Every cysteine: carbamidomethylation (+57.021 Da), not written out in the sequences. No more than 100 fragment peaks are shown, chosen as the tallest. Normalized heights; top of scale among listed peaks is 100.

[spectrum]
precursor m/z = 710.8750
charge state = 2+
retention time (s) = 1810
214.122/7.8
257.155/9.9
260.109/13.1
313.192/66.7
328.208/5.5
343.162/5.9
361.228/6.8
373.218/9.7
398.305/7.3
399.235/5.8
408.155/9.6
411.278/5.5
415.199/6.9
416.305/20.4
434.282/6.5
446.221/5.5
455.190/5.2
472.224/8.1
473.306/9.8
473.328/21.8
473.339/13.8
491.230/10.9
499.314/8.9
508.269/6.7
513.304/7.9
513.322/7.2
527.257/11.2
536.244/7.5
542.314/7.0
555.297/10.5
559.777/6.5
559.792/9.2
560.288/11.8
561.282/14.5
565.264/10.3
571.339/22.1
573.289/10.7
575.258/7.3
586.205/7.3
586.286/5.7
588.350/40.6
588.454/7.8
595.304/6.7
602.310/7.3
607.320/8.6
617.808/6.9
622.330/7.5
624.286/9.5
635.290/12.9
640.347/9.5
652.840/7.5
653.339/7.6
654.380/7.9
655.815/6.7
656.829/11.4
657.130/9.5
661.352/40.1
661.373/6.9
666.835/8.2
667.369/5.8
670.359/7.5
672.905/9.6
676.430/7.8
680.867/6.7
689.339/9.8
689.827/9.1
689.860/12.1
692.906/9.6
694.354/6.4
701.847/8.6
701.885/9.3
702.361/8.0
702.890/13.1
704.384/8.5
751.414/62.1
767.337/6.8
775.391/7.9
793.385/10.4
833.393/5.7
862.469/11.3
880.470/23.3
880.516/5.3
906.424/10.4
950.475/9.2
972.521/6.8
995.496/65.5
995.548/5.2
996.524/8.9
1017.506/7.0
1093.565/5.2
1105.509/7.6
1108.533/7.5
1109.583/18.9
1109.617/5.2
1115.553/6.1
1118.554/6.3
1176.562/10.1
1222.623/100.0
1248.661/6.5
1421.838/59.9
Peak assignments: 416.305 is y3 +KLR | 473.328 is y4 +G | 588.350 is y5 +N[Deamidated] | 751.414 is y6 +Y | 880.470 is y7 +E | 995.496 is y8 +D | 1222.623 is y10 +NL | 661.352 is y11²⁺ +V | 313.192 is b3 +VVN | 670.359 is b6 +LDE | 652.840 is y11-NH3²⁺ | 1115.553 is b10-H2O | 701.885 is parent-H2O²⁺ | 653.339 is y11-NH3²⁺ isotope
Best hit: VVNLDEYN[Deamidated]GKLR
Confidence: 0.99
Other contenders: none
PTMs: deamidation on N8; Monoisotopic mass: 1419.7358 Da; Precursor error: -0.2 ppm; Cleavages seen: 9 of 11; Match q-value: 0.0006

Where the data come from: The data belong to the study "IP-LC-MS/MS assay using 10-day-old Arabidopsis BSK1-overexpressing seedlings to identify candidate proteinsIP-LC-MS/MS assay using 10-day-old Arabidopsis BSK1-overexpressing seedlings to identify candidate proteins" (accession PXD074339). Sample species: Arabidopsis thaliana. Experimental condition: material: seedlings; time: 10 days; extract: anti-GFP immunoprecipitation. Enzyme used for proteolysis: trypsin. The instrument was timsTOF Pro, and the fragmentation method was CID.